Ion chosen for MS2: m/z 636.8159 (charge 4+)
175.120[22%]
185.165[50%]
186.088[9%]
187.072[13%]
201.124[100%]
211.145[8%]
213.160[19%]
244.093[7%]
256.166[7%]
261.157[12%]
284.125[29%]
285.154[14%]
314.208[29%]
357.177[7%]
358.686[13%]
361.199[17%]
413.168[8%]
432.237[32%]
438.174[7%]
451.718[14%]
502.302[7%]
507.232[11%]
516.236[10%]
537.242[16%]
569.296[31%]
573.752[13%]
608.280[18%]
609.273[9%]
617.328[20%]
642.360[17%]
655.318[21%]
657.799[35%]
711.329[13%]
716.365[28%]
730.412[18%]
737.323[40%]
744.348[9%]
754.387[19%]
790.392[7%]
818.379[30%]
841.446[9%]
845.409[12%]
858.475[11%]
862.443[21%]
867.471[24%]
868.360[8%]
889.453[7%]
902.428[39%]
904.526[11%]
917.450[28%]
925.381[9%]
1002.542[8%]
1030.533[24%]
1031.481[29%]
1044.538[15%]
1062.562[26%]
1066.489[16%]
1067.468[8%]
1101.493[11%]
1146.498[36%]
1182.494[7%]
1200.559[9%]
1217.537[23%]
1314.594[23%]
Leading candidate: SLLVNGRPTEYPADEGEFHAWR (prob. 0.99)
Mass error: +6.0 ppm; Share of listed intensity explained: 58%; Cleavages seen: 14 of 21; Protein match: Apolipophorins (Q9U943); Position in protein: 2882-2903; Order not shown by the fragments: S1-L2, N5-Y11
Fragment assignments: 175.120 (y1 +R), 361.199 (y2 +W), 432.237 (y3 +A), 569.296 (y4 +H), 285.154 (y4^2+), 716.365 (y5 +F), 358.686 (y5^2+), 845.409 (y6 +E), 902.428 (y7 +G), 451.718 (y7^2+), 1031.481 (y8 +E), 516.236 (y8^2+), 1146.498 (y9 +D), 573.752 (y9^2+), 1217.537 (y10 +A), 609.273 (y10^2+), 1314.594 (y11 +P), 657.799 (y11^2+), 1066.489 (y18^2+), 711.329 (y18^3+), 744.348 (y19^3+ +V), 201.124 (b2 +SL), 314.208 (b3 +L), 507.232 (y8-H2O^2+), 185.165 (int LV-CO), 187.072 (int AD), 213.160 (int LV), 284.125 (int PAD), 413.168 (int PADE)

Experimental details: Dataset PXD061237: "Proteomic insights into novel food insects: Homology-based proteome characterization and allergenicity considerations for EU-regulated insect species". Conditions of this sample: material: dried whole insect powder. Proteins were subjected to digestion with trypsin. Measurements were performed with Q Exactive HF as the instrument.